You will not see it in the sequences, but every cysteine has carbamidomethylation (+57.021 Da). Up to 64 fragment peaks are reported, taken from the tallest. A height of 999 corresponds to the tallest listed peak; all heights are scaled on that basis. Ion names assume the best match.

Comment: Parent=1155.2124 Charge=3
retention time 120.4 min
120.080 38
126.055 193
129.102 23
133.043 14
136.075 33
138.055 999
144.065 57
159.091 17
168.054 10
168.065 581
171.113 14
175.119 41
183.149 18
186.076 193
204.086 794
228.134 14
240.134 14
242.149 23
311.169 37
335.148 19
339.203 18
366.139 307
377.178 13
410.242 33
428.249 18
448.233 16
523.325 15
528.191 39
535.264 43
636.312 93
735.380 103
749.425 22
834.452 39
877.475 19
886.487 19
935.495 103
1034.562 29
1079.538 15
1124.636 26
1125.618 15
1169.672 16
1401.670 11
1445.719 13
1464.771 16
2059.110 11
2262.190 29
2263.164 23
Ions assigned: y(1) 175.119, y(2) 335.148, y(3) 448.233, y(4) 535.264, y(5) 636.312, y(6) 735.380, y(7) 834.452, y(8) 935.495, y(9) 1034.562, b(2) 171.113, b(3) 242.149, b(5) 428.249, b(11) 1124.636, b(4)-H2O 311.169, b(5)-H2O 410.242, b(6)-H2O 523.325, HexNAc fragment 138.055, HexNAc fragment 144.065, HexNAc-2H2O 168.065, HexNAc-H2O 186.076, HexNAc 204.086, HexHexNAc 366.139, Hex2HexNAc 528.191, Y0 2059.110, Y1 2262.190, int(LN) 228.134, imm(C(cam)) 133.043
Putative peptide: GIASVLQELNVTVVTSLCR plus an N-glycan near 1403 Da; its composition is open, taking the precursor as the M+1 isotope peak 90%
Neutral mass: 3462.615 Da

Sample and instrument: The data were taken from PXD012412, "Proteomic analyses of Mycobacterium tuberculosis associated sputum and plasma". Species in the dataset: Mycobacterium tuberculosis and Homo sapiens. The sample: extract: FASP tryptic digest. Enzyme used for proteolysis: trypsin. The instrument in this experiment was Q Exactive; ions were fragmented by HCD.